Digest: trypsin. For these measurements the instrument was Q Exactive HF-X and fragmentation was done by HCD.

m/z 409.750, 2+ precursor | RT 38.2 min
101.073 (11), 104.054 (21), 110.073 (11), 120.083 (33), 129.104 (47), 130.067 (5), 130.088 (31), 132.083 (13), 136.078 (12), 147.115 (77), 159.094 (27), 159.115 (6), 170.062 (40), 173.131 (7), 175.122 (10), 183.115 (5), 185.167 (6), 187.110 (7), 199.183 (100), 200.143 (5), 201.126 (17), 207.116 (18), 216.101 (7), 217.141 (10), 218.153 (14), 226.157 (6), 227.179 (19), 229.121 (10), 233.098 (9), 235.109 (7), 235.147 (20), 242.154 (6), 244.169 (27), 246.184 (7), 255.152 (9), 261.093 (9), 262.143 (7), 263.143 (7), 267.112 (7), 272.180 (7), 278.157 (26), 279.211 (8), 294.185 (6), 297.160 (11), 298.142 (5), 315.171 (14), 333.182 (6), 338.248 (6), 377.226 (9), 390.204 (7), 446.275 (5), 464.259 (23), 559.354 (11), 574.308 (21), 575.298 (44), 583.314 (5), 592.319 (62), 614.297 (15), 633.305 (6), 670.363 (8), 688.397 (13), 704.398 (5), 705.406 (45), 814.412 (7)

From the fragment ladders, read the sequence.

For precursor m/z 409.750 and charge 2+: neutral mass 817.485 Da.

Beginning at water plus a proton (19.018), read the y ions from the C-terminus:
y1 147.115: +128.097 = K
y2 278.157: +131.042 = M
y3 377.226: +99.069 = V
y4 464.259: +87.033 = S
y5 592.319: +128.060 = Q
y6 705.406: +113.087 = L/I
Going from the last y ion to the whole peptide (MH+): 113.09 = L/I

LLQSVMK is the matched peptide, and its calculated mass is 817.473 Da. The masses do not tell L from I, so that choice is not read from the ladders.

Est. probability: 0.99
What each peak is: 101.073: immonium Q; 104.054: immonium M; 129.104: y(1)-H2O; 130.088: y(1)-NH3; 147.115: y(1); 159.115: int SV-CO; 187.110: int SV; 199.183: a(2); 216.101: int QS; 227.179: b(2); 242.154: int LQ; 278.157: y(2); 297.160: int QSV-H2O; 315.171: int QSV; 377.226: y(3); 464.259: y(4); 574.308: y(5)-H2O; 575.298: y(5)-NH3; 592.319: y(5); 705.406: y(6)